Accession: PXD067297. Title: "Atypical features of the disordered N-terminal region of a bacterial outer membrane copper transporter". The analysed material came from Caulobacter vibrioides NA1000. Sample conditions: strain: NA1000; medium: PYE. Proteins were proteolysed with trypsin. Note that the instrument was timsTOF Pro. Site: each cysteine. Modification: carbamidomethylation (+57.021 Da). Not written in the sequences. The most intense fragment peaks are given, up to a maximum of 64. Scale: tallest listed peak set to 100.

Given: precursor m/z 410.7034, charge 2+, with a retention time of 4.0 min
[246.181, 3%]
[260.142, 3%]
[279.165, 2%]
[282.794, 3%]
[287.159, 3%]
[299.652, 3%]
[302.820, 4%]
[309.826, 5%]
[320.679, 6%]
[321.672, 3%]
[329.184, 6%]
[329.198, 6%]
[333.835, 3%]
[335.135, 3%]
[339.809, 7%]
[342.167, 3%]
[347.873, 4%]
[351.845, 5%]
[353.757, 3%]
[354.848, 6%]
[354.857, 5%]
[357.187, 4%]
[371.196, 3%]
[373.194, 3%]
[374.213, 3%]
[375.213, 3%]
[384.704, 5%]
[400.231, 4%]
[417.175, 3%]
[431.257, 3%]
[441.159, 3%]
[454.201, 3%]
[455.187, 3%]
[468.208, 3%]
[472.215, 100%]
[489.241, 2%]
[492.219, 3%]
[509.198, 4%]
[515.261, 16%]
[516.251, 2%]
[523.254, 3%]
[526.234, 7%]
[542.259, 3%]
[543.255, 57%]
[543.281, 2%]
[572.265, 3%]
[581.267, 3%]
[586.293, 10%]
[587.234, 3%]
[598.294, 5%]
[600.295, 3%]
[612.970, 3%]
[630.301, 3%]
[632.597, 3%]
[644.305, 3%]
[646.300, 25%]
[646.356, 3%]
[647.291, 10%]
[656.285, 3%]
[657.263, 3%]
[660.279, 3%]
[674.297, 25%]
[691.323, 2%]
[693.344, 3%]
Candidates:
1. AREDAMK (0.80)
Measured neutral mass: 819.392 Da
Peak identities: b(3) 357.187; b(4) 472.215; b(5) 543.255; b(6) 674.297; y(2)-H2O 260.142; b(4)-H2O 454.201; b(4)-NH3 455.187; b(5)-NH3 526.234; b(6)-H2O 656.285; b(6)-NH3 657.263; a(3) 329.198; a(5) 515.261; a(6) 646.300